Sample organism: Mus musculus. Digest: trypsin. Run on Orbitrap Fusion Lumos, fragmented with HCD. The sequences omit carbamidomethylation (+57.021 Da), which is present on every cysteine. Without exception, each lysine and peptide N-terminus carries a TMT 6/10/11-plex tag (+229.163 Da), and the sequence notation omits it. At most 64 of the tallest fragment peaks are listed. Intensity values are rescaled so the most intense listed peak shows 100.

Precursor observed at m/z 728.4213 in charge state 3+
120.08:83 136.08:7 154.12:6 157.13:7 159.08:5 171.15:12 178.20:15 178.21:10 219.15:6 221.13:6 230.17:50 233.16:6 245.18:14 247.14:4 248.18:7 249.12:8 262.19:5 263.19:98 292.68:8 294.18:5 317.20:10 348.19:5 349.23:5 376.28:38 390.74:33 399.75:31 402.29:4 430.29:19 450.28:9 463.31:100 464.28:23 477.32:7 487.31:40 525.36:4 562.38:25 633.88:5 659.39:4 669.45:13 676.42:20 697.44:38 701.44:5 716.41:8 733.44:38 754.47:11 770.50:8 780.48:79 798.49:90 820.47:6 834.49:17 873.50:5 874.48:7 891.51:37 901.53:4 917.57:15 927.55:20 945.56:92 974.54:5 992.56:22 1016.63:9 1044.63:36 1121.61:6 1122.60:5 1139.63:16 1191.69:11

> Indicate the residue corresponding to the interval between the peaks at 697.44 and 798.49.
For a gap of 101.05, the match is threonine (T), with residue mass 101.05.

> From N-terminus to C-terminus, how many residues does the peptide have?
Number of residues: 17.

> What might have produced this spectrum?
SIGPLTFVFTGTGNVSK
Chance of being right: 99%

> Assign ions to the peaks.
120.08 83 F immonium
136.08 7 ?
154.12 6 ?
157.13 7 ?
159.08 5 internal TG
171.15 12 ?
178.20 15 ?
178.21 10 ?
219.15 6 internal FV-28
221.13 6 internal TF-28
230.17 50 intact tag
233.16 6 ?
245.18 14 ?
247.14 4 internal FV
248.18 7 ?
249.12 8 internal TF
262.19 5 ?
263.19 98 ?
292.68 8 ?
294.18 5 ?
317.20 10 b1
348.19 5 internal TFV
349.23 5 ?
376.28 38 y1
390.74 33 ?
399.75 31 ?
402.29 4 a2
430.29 19 b2
450.28 9 ?
463.31 100 y2
464.28 23 ?
477.32 7 ?
487.31 40 b3
525.36 4 ?
562.38 25 y3
633.88 5 ?
659.39 4 y4-17
669.45 13 a5
676.42 20 y4
697.44 38 b5
701.44 5 ?
716.41 8 y5-17
733.44 38 y5
754.47 11 ?
770.50 8 a6
780.48 79 b6-18
798.49 90 b6
820.47 6 ?
834.49 17 y6
873.50 5 y7-18
874.48 7 y7-17
891.51 37 y7
901.53 4 ?
917.57 15 a7
927.55 20 b7-18
945.56 92 b7
974.54 5 y8-18
992.56 22 y8
1016.63 9 a8
1044.63 36 b8
1121.61 6 y9-18
1122.60 5 y9-17
1139.63 16 y9
1191.69 11 b9

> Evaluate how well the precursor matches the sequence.
The computed m/z is 728.4207; the error is therefore +0.8 ppm.

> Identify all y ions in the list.
y1, y2, y3, y4, y5, y6, y7, y8 and y9.

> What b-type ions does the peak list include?
b1, b2, b3, b5, b6, b7, b8 and b9.

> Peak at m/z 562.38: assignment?
Ion y3 is the peak at m/z 562.38: the last 3 residues (VSK), charge 1+.